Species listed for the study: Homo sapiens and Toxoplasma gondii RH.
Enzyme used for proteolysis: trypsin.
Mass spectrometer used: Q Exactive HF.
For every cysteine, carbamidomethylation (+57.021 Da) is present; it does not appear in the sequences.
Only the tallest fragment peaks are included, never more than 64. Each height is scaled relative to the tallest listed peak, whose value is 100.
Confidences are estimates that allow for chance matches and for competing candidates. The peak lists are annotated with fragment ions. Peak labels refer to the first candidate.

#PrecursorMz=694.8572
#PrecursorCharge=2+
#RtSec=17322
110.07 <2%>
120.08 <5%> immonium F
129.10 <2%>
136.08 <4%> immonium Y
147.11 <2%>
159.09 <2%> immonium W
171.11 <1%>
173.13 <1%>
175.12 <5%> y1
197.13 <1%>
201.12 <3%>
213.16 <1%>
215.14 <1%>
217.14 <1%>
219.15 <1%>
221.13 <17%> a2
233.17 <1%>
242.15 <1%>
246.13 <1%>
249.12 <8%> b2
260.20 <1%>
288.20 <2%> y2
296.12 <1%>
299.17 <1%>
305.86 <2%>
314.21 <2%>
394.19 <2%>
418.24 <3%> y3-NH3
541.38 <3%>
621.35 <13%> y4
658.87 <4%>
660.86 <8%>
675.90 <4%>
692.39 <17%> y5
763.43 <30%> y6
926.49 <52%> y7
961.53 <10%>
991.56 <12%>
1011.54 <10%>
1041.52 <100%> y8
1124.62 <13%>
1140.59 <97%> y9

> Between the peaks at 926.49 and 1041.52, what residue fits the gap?
Gap: 115.03 | Match: aspartate (D) | Residue mass: 115.03

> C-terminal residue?
Arginine (R)

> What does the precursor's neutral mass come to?
The m/z less the proton mass (1.00728), all multiplied by 2, is 1387.700 Da.

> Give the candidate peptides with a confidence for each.
TFVDYAAWFLR (high)

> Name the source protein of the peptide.
Actin depolymerizing protein (Twinfilin) (BN1205_088970, V4ZG31, Toxoplasma gondii), residues 214 to 224.